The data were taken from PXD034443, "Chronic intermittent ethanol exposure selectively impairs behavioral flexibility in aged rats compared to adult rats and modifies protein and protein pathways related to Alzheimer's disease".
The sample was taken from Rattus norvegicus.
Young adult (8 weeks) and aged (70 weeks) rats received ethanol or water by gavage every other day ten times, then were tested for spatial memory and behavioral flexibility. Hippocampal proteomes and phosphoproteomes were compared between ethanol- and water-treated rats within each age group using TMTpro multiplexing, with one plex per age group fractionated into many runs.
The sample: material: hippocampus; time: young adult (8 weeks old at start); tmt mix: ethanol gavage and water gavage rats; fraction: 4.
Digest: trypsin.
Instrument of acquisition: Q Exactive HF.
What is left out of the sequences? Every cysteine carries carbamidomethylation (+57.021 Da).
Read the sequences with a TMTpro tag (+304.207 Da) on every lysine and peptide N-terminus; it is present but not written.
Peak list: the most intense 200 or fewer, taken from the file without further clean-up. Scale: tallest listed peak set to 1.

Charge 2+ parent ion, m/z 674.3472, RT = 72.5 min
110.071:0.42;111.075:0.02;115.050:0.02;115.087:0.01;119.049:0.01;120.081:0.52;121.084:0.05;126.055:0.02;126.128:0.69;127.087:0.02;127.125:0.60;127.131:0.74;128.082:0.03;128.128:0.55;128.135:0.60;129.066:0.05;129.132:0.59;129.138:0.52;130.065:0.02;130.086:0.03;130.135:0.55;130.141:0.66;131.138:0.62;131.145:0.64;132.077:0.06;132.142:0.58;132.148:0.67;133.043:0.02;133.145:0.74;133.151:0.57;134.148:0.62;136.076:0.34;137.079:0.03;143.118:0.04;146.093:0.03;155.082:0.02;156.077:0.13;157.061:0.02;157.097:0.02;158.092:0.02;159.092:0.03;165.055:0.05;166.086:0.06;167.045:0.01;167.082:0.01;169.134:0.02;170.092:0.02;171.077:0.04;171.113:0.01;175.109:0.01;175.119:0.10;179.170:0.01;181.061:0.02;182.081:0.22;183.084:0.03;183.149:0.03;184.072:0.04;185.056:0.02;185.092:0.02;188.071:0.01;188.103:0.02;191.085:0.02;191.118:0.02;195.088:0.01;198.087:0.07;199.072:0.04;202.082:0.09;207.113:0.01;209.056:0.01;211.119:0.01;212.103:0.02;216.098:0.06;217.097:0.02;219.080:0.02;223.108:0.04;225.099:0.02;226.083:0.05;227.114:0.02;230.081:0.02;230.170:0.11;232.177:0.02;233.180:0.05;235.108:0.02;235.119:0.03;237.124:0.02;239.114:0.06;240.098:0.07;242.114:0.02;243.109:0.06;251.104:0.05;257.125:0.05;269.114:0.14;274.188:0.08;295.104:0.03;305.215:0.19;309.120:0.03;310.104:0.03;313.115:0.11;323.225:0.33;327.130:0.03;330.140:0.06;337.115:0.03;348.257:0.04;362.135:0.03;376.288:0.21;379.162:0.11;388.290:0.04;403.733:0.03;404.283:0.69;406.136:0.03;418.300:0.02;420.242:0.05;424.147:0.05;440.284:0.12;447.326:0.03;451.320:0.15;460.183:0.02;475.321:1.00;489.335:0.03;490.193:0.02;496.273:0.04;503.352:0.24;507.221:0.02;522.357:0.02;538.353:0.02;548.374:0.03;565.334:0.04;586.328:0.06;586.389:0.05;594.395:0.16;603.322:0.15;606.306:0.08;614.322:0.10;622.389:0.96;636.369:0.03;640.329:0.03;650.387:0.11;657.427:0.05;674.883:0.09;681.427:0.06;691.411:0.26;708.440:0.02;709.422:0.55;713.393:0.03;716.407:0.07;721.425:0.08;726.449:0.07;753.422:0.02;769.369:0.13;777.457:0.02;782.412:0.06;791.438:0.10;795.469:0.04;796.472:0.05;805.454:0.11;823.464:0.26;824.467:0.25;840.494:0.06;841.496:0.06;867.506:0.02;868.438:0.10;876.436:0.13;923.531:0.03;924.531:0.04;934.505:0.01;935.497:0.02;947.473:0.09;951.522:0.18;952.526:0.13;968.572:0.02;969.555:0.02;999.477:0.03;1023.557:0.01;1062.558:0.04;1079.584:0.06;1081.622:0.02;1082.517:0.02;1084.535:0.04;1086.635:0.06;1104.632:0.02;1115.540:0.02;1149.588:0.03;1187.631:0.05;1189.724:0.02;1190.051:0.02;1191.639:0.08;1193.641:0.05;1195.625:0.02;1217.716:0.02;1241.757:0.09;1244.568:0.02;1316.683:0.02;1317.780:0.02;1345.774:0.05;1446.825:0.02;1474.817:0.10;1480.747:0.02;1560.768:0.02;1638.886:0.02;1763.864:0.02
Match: VAFSNQQSY (firm, 99%)
Mods: only the fixed ones | Chemical formula: C54[13C]7H91N13[15N]2O19 | Precursor error: +0.5 ppm | Share of listed intensity explained: 72% | Cleavages seen: 8 of 8 | Observed mass: 1346.680 Da | Residues whose order the peaks leave open: none
Fragment matches: 182.081 (y1 +Y), 269.114 (y2 +S), 404.283 (b1 +V), 475.321 (b2 +A), 622.389 (b3 +F), 709.422 (b4 +S), 823.464 (b5 +N), 951.522 (b6 +Q), 1079.584 (b7 +Q), 251.104 (y2-H2O), 379.162 (y3-H2O), 507.221 (y4-H2O), 691.411 (b4-H2O), 805.454 (b5-H2O), 934.505 (b6-NH3), 1062.558 (b7-NH3), 1149.588 (b8-NH3), 376.288 (a1), 447.326 (a2), 594.395 (a3), 681.427 (a4), 795.469 (a5), 923.531 (a6), 184.072 (int. SN-H2O), 188.103 (int. QS-CO), 198.087 (int. QS-H2O), 202.082 (int. SN), 207.113 (int. FS-CO), 216.098 (int. QS), 217.097 (int. FS-H2O), 235.108 (int. FS), 243.109 (int. NQ), 257.125 (int. QQ), 330.140 (int. SNQ), 120.081 (imm(F)), 136.076 (imm(Y)), 305.215 (cleaved tag), 126.128 (reporter), 127.125 (reporter), 127.131 (reporter), 128.128 (reporter), 128.135 (reporter), 129.132 (reporter), 129.138 (reporter), 130.135 (reporter), 130.141 (reporter), 131.138 (reporter), 131.145 (reporter), 132.142 (reporter), 132.148 (reporter), 133.145 (reporter), 133.151 (reporter), 134.148 (reporter), 121.084 (imm(F) M+1), 137.079 (imm(Y) M+1), 183.084 (y1 M+1), 824.467 (b5 M+1), 952.526 (b6 M+1)